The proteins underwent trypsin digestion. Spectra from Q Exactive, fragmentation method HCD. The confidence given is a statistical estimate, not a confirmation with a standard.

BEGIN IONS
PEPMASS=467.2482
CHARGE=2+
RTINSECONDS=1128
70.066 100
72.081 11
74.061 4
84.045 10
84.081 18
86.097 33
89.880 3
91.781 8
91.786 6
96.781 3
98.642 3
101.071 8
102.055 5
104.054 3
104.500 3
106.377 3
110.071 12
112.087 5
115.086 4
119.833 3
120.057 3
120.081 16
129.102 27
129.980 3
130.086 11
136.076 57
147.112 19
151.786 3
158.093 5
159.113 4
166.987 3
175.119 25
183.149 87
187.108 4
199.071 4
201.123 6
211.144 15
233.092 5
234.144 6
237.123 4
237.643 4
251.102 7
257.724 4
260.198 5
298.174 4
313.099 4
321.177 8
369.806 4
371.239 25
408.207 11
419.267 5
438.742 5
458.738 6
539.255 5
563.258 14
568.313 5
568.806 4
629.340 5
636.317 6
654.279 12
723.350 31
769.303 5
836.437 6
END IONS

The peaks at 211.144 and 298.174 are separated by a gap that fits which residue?
Measured gap 87.030 versus residue mass 87.032: a match to serine (S).

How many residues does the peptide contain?
The peptide is 9 residues long.

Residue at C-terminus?
K, that is, lysine.

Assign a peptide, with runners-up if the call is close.
PISVESSSK (0.99)

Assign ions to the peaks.
70.066 [imm P], 72.081 [imm V], 84.045 [imm E-H2O], 84.081 [imm K-NH3], 86.097 [imm L/I], 102.055 [imm E], 129.102 [y1-H2O], 130.086 [y1-NH3], 147.112 [y1], 159.113 [int SV-CO], 183.149 [a2], 187.108 [int SV], 201.123 [int IS], 211.144 [b2], 234.144 [y2], 298.174 [b3], 321.177 [y3], 408.207 [y4], 458.738 [p-NH3^2+], 636.317 [y6], 723.350 [y7], 836.437 [y8]

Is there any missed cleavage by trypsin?
No, none.

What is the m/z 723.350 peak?
For m/z 723.350, the assignment is y7: the last 7 residues (SVESSSK), charge 1+.